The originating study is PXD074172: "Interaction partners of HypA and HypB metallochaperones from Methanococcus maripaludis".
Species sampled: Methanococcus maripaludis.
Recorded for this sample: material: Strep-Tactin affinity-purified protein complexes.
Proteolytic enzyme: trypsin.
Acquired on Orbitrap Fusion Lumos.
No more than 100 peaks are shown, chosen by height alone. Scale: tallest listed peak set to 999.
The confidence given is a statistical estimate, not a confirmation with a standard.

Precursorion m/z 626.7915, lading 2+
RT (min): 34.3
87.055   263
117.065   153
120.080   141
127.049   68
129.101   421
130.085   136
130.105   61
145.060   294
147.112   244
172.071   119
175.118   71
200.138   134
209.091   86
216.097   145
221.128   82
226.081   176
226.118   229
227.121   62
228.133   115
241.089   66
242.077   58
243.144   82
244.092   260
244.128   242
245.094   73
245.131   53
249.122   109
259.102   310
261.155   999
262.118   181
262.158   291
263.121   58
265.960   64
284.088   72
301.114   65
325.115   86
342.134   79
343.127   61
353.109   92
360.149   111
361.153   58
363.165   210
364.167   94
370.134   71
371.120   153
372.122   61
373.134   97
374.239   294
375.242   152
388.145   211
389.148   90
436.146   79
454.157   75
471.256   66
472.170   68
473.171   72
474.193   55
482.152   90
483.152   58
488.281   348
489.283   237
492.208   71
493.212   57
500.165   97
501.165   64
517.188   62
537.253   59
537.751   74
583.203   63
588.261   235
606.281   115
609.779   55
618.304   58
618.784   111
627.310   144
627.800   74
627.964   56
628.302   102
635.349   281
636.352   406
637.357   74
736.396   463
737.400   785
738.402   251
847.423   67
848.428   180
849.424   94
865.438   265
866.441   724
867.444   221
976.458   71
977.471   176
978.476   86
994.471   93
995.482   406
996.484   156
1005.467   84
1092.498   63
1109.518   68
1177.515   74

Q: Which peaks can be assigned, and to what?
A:
87.055 → immonium N
117.065 → a2
120.080 → immonium F
127.049 → b2-H2O
129.101 → y1-H2O
130.085 → y1-NH3
130.105 → y1-H2O isotope
145.060 → b2
147.112 → y1
172.071 → int(GN)
200.138 → int(NI-CO)
216.097 → int(NE-CO)
221.128 → int(TF-CO)
226.081 → int(NE-H2O)
228.133 → int(NI)
241.089 → b3-H2O
242.077 → b3-NH3
243.144 → y2-H2O
244.092 → int(NE)
244.128 → y2-NH3
245.094 → int(NE) isotope
245.131 → y2-NH3 isotope
249.122 → int(TF)
259.102 → b3
261.155 → y2
262.118 → int(FN)
262.158 → y2 isotope
263.121 → int(FN) isotope
301.114 → int(GNE)
360.149 → a4
361.153 → a4 isotope
363.165 → int(TFN)
364.167 → int(TFN) isotope
370.134 → b4-H2O
371.120 → b4-NH3
372.122 → b4-NH3 isotope
373.134 → int(NEE)
374.239 → y3
375.242 → y3 isotope
388.145 → b4
389.148 → b4 isotope
471.256 → y4-NH3
488.281 → y4
489.283 → y4 isotope
492.208 → int(ETFN)
500.165 → b5-NH3
501.165 → b5-NH3 isotope
517.188 → b5
635.349 → y5
736.396 → y6
847.423 → y7-H2O
865.438 → y7
994.471 → y8

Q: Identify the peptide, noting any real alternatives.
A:
- SGNEETFNINK (prob. 99%)

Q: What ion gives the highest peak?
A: mz=261.155; ion=y2; description=the last 2 residues (NK), charge 1+

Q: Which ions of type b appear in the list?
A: b2, b3, b4 and b5.

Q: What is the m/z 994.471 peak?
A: The identity of the m/z 994.471 peak is y8: the last 8 residues (EETFNINK), charge 1+.